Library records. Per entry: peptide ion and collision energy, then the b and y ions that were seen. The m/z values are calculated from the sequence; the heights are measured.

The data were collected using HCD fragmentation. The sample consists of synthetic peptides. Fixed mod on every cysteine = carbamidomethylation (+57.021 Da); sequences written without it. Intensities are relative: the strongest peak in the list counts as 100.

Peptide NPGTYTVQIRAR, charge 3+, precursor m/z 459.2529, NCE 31
175.119	14	y1+
212.103	9	b2+
246.156	2	y2+
322.204	4	y5++
371.738	12	y6++
422.262	92	y7++
503.793	63	y8++
554.317	39	y9++
565.801	2	b10++
582.828	100	y10++
631.354	19	y11++
643.400	2	y5+
733.352	1	b7+

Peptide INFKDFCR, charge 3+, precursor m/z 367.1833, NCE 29
175.119	15	y1+
228.134	2	b2+
335.150	12	y2+
363.174	25	y5++
436.708	16	y6++
482.218	49	y3+
493.729	9	y7++
597.245	100	y4+
725.340	50	y5+
872.408	6	y6+

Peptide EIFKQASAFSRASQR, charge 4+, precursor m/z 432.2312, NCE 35
175.119	44	y1+
243.134	7	b2+
284.488	2	y7+++
303.178	2	y2+
308.167	3	y8+++
309.178	1	y5++
352.694	36	y6++
390.210	7	y3+
426.228	97	y7++
446.238	12	b12+++
461.247	18	y4+
461.746	83	y8++
495.264	2	y13+++
505.262	100	y9++
540.781	65	y10++
604.810	87	y11++
646.356	2	b5+
668.858	8	y12++
742.392	1	y13++

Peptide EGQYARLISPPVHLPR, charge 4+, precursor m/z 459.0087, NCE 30
175.119	3	y1+
187.071	1	b2+
261.661	26	y4++
272.172	16	y2+
272.501	2	y7+++
301.512	2	y8+++
311.195	2	y5++
359.722	22	y6++
385.256	22	y3+
408.248	100	y7++
428.935	25	y11+++
451.764	55	y8++
452.614	90	y12+++
506.968	86	y13+++
508.306	3	y9++
522.315	40	y4+
549.654	4	y14+++
564.848	2	y10++
568.662	7	y15+++
621.383	12	y5+
678.417	1	y12++
718.436	44	y6+
759.949	2	y13++
815.489	7	y7+
902.521	3	y8+

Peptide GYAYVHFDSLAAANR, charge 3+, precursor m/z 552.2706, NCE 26
175.119	3	y1+
216.122	2	y4++
221.092	25	b2+
251.640	4	y5++
289.162	3	y2+
292.129	8	b3+
308.182	1	y6++
360.199	18	y3+
431.236	33	y4+
502.273	41	y5+
551.275	30	y10++
554.261	4	b5+
600.810	13	y11++
615.357	4	y6+
682.341	25	y12++
691.320	2	b6+
702.389	6	y7+
717.860	100	y13++
817.416	10	y8+
953.415	2	b8+
964.485	15	y9+
1040.447	9	b9+
1101.544	3	y10+
1153.531	4	b10+
1224.568	1	b11+

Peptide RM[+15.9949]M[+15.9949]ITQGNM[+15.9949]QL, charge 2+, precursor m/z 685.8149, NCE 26
260.160	31	y2+
304.144	4	b2+
407.196	25	y3+
451.179	7	b3+
482.721	16	b8++
521.239	9	y4+
556.238	100	b9++
564.263	57	b4+
578.260	15	y5+
620.268	26	b10++
665.311	50	b5+
706.319	12	y6+
793.370	74	b6+
807.367	22	y7+
850.391	21	b7+
964.434	53	b8+
1111.469	58	b9+

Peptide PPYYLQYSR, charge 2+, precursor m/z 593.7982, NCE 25
175.119	3	y1+
195.113	4	b2+
262.151	1	y2+
358.176	4	b3+
425.214	4	y3+
496.745	3	y7++
521.239	4	b4+
545.272	100	y8++
553.273	8	y4+
634.324	3	b5+
666.357	13	y5+
762.382	2	b6+
829.420	20	y6+
925.445	2	b7+
992.484	20	y7+
1012.477	2	b8+
1089.536	38	y8+

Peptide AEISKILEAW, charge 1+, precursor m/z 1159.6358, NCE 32
201.087	16	b2+
205.097	3	y1+
314.171	26	b3+
401.203	35	b4+
529.298	31	b5+
642.382	100	b6+
755.466	41	b7+
759.440	5	y6+
846.472	5	y7+
884.509	25	b8+
955.546	22	b9+

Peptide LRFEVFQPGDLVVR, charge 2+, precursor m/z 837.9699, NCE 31
175.119	43	y1+
486.340	100	y4+
755.441	29	y7+
920.499	29	b7+
1030.568	14	y9+
1189.600	57	b10+
1405.747	14	y12+